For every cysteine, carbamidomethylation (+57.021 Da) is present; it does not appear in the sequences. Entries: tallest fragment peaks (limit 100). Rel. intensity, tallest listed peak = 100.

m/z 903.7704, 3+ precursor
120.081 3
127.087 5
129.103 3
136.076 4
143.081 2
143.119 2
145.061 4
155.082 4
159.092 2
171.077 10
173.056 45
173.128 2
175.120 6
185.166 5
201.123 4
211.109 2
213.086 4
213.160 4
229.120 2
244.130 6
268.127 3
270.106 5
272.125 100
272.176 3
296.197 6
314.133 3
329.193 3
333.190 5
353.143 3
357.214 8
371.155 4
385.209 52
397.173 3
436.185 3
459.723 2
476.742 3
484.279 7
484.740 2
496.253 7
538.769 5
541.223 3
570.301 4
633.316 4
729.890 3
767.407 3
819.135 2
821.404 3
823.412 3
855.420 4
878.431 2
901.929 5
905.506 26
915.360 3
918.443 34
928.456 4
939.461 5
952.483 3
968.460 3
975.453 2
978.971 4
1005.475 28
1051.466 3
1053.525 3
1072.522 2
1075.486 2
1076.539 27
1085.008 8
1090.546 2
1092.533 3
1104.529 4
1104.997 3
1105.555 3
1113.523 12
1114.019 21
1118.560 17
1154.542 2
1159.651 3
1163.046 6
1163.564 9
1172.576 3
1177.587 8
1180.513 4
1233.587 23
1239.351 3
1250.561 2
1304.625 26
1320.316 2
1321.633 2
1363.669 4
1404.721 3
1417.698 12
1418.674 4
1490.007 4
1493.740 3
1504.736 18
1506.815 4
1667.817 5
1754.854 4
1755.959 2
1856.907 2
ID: (carb)-EVIVGPDTTSYSLADLSPSTHYSAR
Probability: 90%
Chemical formula: C117H181N31O43; Theoretical neutral mass: 2708.2930 Da; Precursor mass error: -1.3 ppm; Matched intensity: 69%; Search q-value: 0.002; Organism: Mus musculus; Neutral mass: 2708.289 Da; Order not fixed by the main ion series: P6-D7, S19-T20, S23-A24
Ion assignments: [(272.125, "b2"), (385.209, "b3"), (173.056, "b1"), (918.443, "y8"), (1005.475, "y9"), (1304.625, "y12"), (1233.587, "y11"), (1114.019, "y21++ M+1"), (1504.736, "y14"), (1118.560, "y10"), (1113.523, "y21++"), (1417.698, "y13"), (357.214, "a3"), (1085.008, "y20++"), (484.279, "b4"), (496.253, "y4"), (244.130, "a2"), (175.120, "y1"), (1163.046, "y22++"), (127.087, "int GP-CO"), (185.166, "int VI-CO"), (1667.817, "y15"), (270.106, "int GPD"), (333.190, "y3"), (155.082, "int GP"), (633.316, "y5"), (145.061, "a1"), (978.971, "y18++"), (136.076, "immonium Y"), (1104.529, "y21-H2O++"), (928.456, "y17++"), (213.086, "int PD"), (213.160, "int VI"), (371.155, "int GPDT"), (1754.854, "y16"), (201.123, "int SL"), (821.404, "y7"), (314.133, "int PDT"), (1104.997, "y21-NH3++"), (229.120, "int DL"), (173.128, "int SL-CO"), (459.723, "y8++"), (1154.542, "y22-NH3++")]

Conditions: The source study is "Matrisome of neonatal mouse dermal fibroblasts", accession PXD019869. Sampled organism(s): Mus musculus. Recorded for this sample: material: extracellular matrix deposited by neonatal dermal fibroblasts; genotype: wild type; extract: decellularized matrix, urea solubilized, deglycosylated, Lys-C/trypsin digest. Enzyme used for proteolysis: trypsin. Which instrument? LTQ Orbitrap Velos.